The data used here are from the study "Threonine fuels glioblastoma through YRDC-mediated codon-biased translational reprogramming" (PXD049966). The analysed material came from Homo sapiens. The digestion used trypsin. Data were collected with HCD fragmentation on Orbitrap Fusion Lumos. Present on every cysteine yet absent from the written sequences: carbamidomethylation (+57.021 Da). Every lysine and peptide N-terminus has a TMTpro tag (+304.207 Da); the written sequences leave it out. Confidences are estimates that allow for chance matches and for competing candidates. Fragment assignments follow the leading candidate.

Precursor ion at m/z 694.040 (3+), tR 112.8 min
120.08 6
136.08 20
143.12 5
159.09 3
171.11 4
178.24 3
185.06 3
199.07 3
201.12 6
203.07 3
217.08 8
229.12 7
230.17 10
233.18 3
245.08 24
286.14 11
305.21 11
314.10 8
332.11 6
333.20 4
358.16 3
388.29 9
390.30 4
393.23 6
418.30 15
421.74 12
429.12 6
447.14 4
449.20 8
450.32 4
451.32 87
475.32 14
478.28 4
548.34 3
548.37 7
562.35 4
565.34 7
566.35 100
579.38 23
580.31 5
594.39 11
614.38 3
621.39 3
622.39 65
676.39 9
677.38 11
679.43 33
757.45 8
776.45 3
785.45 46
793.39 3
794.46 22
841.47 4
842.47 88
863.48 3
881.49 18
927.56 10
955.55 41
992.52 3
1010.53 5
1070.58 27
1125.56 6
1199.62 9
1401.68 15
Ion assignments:
mz,ion
451.32,y1
566.35,y2
679.43,y3
794.46,y4
881.49,y5
1010.53,y6
1125.56,y7
418.30,b1
475.32,b2
622.39,b3
785.45,b4
842.47,b5
955.55,b6
1070.58,b7
1199.62,b8
1401.68,b10
548.34,y2-H2O
776.45,y4-H2O
863.48,y5-H2O
992.52,y6-H2O
390.30,a1
594.39,a3
757.45,a4
927.56,a6
143.12,int(GL-CO)
171.11,int(GL)
185.06,int(SD-H2O)
199.07,int(ES-H2O)
201.12,int(LD-CO)
203.07,int(SD)
217.08,int(ES)
229.12,int(LD)
245.08,int(DE)
286.14,int(GLD)
314.10,int(DES-H2O)
332.11,int(DES)
358.16,int(LDE)
447.14,int(DESD)
449.20,int(YGLD)
120.08,immonium F
136.08,immonium Y
305.21,tag ion
Shortlist:
* LGFYGLDESDLDK | almost certain, 99%
Elemental formula: C82[13C]14H148N16[15N]4O30
Backbone bonds with an ion: 12 of 12
Source protein: 2-oxoglutarate dehydrogenase complex component E1 (OGDH, Q02218)
Location: 172-184
Measured neutral mass: 2079.098 Da
Stretches of unproven order: none